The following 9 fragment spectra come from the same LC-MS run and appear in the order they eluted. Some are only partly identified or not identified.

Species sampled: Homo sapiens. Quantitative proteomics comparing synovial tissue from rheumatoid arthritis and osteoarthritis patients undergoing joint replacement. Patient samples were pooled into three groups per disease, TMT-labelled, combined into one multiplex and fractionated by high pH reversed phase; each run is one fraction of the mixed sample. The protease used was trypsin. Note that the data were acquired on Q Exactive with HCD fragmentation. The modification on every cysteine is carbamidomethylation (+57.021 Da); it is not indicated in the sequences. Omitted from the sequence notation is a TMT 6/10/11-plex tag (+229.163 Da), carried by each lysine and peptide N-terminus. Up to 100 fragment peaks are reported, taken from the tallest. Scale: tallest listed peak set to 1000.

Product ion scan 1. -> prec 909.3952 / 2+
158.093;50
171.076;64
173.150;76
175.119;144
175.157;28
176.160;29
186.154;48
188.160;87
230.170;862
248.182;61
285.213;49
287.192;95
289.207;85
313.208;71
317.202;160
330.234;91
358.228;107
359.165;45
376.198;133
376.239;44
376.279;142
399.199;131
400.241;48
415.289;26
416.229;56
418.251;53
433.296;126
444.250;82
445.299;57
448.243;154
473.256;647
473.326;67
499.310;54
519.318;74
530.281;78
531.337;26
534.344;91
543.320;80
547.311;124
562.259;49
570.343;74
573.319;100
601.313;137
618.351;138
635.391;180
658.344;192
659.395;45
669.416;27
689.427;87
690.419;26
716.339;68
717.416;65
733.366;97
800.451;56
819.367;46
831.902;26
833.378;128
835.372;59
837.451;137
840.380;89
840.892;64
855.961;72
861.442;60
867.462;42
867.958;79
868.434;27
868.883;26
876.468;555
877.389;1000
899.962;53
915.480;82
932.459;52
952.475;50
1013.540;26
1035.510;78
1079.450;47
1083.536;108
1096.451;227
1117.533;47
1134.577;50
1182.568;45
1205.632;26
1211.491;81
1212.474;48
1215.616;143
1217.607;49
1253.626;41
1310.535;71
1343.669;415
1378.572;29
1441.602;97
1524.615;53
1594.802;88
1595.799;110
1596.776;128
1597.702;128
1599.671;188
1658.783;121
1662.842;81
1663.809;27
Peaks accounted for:
158.09 y1-NH3
175.12 y1
230.17 cleaved tag
359.17 y4-NH3
376.20 y4
444.25 b2-CH4SO
543.32 b3-CH4SO
562.26 y6
658.34 b4-CH4SO
835.37 y8
1079.45 b7-CH4SO
1096.45 y10
1211.49 y11
1310.54 y12
1441.60 y13
Leading candidate: M[Oxidation]MVDCTCLGEGSGR (0.85); else MM[Oxidation]VDCTCLGEGSGR (0.05)
The fragments leave the site open.
From protein: Fibronectin (FN1, P02751) | Stretches of unproven order: C5-T6, C7-L8, G9-E10, G11-G13

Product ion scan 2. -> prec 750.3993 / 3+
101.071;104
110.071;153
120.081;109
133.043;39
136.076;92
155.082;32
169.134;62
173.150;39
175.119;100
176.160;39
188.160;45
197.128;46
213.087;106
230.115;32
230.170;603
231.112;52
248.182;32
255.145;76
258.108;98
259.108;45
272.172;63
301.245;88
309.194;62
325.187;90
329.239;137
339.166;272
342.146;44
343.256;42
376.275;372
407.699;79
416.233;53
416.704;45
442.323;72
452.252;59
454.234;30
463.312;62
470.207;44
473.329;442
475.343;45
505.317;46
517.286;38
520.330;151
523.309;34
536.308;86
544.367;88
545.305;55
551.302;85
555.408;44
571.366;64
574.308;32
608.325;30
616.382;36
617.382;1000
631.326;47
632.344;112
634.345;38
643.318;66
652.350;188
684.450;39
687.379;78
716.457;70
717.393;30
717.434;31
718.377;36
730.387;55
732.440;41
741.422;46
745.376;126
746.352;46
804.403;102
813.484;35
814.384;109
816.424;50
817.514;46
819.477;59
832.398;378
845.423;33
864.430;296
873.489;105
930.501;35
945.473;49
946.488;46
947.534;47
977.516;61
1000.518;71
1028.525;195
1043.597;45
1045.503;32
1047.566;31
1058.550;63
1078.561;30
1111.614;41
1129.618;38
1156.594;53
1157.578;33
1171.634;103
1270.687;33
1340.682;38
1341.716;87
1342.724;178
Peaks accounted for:
101.07 immonium Q
120.08 immonium F
230.17 cleaved tag
309.19 y4++
325.19 PVQ internal
376.28 y1
416.23 b2
454.23 PVQE internal
463.31 y2
517.29 b3
520.33 y3
574.31 b4
617.38 y4
631.33 b5
652.35 y10-NH3++
716.46 y5
745.38 b6
804.40 a7
814.38 b7-H2O
817.51 y6
832.40 b7
947.53 y7-NH3
1028.53 b9
1156.59 b10
Leading candidate: GETGGNSPVQEFTVPGSK (0.99)
From protein: Fibronectin (FN1, P02751) | Stretches of unproven order: G1-E2, P8-V9, E11-F12

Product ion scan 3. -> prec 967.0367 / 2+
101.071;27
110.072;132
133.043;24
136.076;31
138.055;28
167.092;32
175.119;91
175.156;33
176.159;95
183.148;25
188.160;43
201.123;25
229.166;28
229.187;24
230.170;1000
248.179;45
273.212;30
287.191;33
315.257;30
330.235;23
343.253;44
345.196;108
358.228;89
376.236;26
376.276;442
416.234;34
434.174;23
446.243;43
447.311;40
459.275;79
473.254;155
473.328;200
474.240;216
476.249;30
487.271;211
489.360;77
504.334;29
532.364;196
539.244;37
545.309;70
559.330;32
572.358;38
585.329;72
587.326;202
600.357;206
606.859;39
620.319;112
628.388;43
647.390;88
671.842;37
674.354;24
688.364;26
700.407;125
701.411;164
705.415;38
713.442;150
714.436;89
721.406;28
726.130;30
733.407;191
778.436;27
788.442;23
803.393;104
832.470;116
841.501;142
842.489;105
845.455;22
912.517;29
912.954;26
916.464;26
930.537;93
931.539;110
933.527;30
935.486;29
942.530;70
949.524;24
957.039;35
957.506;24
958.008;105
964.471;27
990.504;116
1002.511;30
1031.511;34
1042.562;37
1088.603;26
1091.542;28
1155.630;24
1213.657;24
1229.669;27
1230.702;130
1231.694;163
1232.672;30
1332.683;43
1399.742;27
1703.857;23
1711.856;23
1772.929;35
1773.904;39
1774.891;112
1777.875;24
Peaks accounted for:
101.07 immonium Q
133.04 immonium C(cam)
230.17 cleaved tag
287.19 b1
376.28 y1
416.23 b2
459.28 a3
487.27 b3
489.36 y2
572.36 a4
600.36 b4
713.44 b5
778.44 y4
841.50 b6
942.53 b7
957.51 precursor-H2O++
958.01 precursor-NH3++
990.50 y6
1091.54 y7
1332.68 y9
Leading candidate: GEALLQTPDCEIK with an M+1 precursor (0.90)
From protein: Titin (TTN, Q8WZ42) | Stretches of unproven order: P8-D9, C10-E11

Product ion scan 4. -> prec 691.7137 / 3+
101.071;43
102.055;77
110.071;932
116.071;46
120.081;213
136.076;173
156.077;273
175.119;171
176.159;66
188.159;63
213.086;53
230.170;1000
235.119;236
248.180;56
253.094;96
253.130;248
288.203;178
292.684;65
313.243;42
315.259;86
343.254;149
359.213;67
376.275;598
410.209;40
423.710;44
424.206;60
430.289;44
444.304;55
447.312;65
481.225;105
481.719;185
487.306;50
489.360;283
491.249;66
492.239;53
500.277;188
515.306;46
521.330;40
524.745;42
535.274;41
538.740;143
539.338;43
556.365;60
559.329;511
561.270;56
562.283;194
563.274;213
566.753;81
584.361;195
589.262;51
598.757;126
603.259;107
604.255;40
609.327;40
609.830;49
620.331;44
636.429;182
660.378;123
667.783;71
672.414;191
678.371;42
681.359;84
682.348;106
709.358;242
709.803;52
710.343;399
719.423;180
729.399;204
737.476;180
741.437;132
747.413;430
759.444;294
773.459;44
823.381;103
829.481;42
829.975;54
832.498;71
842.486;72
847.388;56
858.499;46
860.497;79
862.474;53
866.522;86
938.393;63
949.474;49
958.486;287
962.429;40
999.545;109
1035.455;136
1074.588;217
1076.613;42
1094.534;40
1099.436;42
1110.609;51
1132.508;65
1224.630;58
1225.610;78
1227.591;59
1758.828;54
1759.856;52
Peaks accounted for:
102.06 immonium E
110.07 immonium H
136.08 immonium Y
156.08 y1
230.17 cleaved tag
235.12 y2-H2O
253.13 y2
315.26 a1
343.25 b1
444.30 b2
500.28 y6++
559.33 b3
584.36 PEK internal
672.41 b4
741.44 b5-H2O
759.44 b5
829.48 b11++
829.98 b11++ 13C
999.55 y6
1074.59 b8
Leading candidate: LTDISVTDPEKYPH (0.98)
From protein: U6 snRNA-associated Sm-like protein LSm2 (LSM2, Q9Y333) | Stretches of unproven order: V6-D8, P9-K11

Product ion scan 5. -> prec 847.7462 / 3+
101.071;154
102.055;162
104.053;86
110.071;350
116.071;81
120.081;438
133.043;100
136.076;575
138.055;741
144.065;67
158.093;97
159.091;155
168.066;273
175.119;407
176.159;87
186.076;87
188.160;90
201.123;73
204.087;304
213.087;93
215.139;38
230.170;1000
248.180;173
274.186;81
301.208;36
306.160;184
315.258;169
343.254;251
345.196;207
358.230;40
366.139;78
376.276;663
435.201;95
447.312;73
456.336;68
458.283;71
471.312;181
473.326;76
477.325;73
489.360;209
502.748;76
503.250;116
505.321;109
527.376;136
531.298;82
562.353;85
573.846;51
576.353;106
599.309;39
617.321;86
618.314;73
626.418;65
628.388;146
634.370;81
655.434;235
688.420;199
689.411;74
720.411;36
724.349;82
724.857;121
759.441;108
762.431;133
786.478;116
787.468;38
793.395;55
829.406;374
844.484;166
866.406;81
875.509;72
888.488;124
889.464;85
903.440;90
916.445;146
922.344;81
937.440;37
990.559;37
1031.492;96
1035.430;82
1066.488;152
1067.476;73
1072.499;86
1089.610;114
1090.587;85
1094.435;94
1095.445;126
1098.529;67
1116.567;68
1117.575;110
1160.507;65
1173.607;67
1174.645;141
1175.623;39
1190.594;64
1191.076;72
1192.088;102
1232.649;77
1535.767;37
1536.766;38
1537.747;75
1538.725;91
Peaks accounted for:
101.07 immonium Q
102.06 immonium E
104.05 immonium M
120.08 immonium F
158.09 y1-NH3
175.12 y1
230.17 cleaved tag
315.26 a1
343.25 b1
456.34 b2
527.38 b3
599.31 y5-H2O
617.32 y5
655.43 b4
786.48 b5
829.41 y7
1072.50 y9
1174.65 b9
Leading candidate: ILAQMTGTEFM[Oxidation]QDPDEEALR with an M+1 precursor (0.95); else ILAQM[Oxidation]TGTEFMQDPDEEALR with an M+1 precursor (0.05)
The fragments leave the site open.
From protein: LIM domain-binding protein 3 (LDB3, O75112) | Stretches of unproven order: T6-E9, F10-M11, Q12-D13, P14-D15, E16-L19

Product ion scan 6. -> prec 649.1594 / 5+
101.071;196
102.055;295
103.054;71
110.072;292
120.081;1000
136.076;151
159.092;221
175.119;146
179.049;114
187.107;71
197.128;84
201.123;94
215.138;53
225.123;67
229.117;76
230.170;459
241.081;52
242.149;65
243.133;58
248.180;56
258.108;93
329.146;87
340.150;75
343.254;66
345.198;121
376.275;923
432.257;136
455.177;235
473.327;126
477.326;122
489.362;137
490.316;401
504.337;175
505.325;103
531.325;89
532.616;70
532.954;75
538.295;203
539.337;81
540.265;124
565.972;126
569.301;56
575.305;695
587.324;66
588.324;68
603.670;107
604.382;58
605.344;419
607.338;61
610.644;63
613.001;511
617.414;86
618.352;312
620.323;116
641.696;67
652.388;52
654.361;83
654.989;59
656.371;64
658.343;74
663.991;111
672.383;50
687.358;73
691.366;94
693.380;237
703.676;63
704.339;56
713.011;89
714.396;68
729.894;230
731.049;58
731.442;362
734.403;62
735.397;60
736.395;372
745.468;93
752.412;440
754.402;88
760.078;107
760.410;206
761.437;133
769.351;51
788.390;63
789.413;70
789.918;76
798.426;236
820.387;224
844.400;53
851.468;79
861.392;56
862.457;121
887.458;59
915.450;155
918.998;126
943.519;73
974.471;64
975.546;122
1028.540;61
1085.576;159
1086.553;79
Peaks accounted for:
101.07 immonium Q
102.06 immonium E
110.07 immonium H
120.08 immonium F
201.12 ID-CO internal
215.14 LE-CO internal
225.12 LE-H2O internal
229.12 ID internal
230.17 cleaved tag
242.15 QL internal
243.13 LE internal
258.11 QE internal
329.15 QEA internal
345.20 b1
376.28 y1
490.32 y2
532.62 b10+++
532.95 b10+++ 13C
575.31 b11+++
588.32 y3-NH3
605.34 y3
613.00 b12+++
672.38 b8++
687.36 b4
693.38 b14+++
729.89 b9++
734.40 y4-H2O
735.40 y4-NH3
736.40 b15+++
752.41 y4
760.08 b16+++
760.41 b16+++ 13C
789.41 b10-H2O++
789.92 b10-NH3++
798.43 b10++
862.46 b11++
919.00 b12++
975.55 b13++
Leading candidate: N[Deamidated]NIDKLEGDHQLIQEALVFDNK (0.98)
From protein: Alpha-actinin-2 (ACTN2, P35609) | Stretches of unproven order: N2-D4, K5-G8, L17-V18

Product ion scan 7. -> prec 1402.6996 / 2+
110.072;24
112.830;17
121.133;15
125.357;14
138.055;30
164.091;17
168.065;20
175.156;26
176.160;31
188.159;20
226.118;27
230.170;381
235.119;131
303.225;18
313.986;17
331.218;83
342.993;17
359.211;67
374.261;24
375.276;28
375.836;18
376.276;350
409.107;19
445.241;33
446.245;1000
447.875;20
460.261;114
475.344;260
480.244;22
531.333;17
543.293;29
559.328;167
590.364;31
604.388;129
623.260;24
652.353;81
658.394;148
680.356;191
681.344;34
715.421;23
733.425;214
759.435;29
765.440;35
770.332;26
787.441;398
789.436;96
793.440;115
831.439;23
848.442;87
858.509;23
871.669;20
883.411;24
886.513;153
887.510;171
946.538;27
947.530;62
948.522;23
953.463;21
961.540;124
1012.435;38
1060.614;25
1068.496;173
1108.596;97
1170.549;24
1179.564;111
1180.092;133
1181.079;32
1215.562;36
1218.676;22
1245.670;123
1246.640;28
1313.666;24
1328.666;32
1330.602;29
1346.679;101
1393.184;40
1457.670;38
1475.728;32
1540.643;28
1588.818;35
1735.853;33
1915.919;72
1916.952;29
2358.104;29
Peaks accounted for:
110.07 immonium H
230.17 cleaved tag
235.12 PH internal
303.23 a1
331.22 b1
376.28 y1
446.25 b2
475.34 y2
543.29 b3
604.39 y3
623.26 PHLCD internal
680.36 b4
715.42 y4-H2O
733.43 y4
765.44 a5
770.33 PHLCDF internal
793.44 b5
831.44 y5-NH3
848.44 y5
953.46 b6
961.54 y6
1068.50 b7
1108.60 y7
1179.56 y17++
1215.56 b8
1245.67 y8
1328.67 b9
1393.18 precursor-H2O++
1457.67 b10
1588.82 y11
Leading candidate: TDPHLCDFLETHFLDEEVK with an M+1 precursor (0.99)
From protein: Ferritin light chain (FTL, P02792) | Stretches of unproven order: none

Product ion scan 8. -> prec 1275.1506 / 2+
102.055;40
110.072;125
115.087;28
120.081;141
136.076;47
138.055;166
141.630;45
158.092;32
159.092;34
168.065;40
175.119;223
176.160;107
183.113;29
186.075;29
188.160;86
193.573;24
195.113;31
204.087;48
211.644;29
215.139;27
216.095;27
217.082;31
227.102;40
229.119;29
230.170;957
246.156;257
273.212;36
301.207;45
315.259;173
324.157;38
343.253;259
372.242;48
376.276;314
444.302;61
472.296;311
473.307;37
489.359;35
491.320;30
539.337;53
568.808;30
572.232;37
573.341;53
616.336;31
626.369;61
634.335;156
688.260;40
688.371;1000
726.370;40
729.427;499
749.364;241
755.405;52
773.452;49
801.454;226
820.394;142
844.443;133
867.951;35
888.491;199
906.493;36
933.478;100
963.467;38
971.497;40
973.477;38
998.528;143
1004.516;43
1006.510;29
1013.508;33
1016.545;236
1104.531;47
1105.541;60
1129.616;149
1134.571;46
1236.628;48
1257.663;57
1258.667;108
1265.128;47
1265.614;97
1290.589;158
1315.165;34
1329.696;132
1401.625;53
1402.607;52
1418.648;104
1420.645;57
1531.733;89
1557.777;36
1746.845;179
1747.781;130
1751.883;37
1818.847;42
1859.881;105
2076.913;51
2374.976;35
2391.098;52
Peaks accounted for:
102.06 immonium E
158.09 y1-NH3
175.12 y1
217.08 TD internal
229.12 DI internal
230.17 cleaved tag
246.16 y2
315.26 a1
343.25 b1
444.30 a2
472.30 b2
573.34 b3
616.34 y5
688.37 b4
729.43 y6
773.45 a5
801.45 b5
844.44 y7
888.49 b6
973.48 y8
998.53 b7-H2O
1016.55 b7
1104.53 y9
1105.54 y9 13C
1129.62 b8
1265.13 precursor-H2O++
1265.61 precursor-NH3++
1290.59 y11
1401.63 y12-NH3
1418.65 y12
1531.73 y13
1557.78 b12-NH3
1746.85 y15
1818.85 b14
1859.88 y16
Leading candidate: LETDISQIQGEMEDIIQEAR with an M+2 precursor (0.99)
From protein: Myosin-1 (MYH1, P12882) | Stretches of unproven order: G10-E11, I16-E18

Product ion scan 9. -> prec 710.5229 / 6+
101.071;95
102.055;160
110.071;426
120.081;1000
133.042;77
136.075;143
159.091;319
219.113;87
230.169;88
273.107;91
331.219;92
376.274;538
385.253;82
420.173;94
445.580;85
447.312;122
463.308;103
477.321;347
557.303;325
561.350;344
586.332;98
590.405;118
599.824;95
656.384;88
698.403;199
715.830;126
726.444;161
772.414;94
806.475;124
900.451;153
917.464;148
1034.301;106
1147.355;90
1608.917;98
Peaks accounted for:
101.07 immonium Q
102.06 immonium E
110.07 immonium H
120.08 immonium F
133.04 immonium C(cam)
136.08 immonium Y
159.09 immonium W
230.17 cleaved tag
331.22 b1
376.27 y1
447.31 y2
557.30 b3
561.35 y3
656.38 b4
698.40 y4
917.46 b6
Leading candidate: TPEVTCVVVDVSHEDPEVQFNWYVDGVEVHNAK with an M+2 precursor (0.80); else TPEVTCVVVDVSHEDPEVQFN[Deamidated]WYVDGVEVHNAK with an M+1 precursor (0.10); else something else (0.10)
A deamidated peptide is hard to tell from a heavier isotope of the unmodified one.
From protein: Immunoglobulin heavy constant gamma 2 (IGHG2, P01859)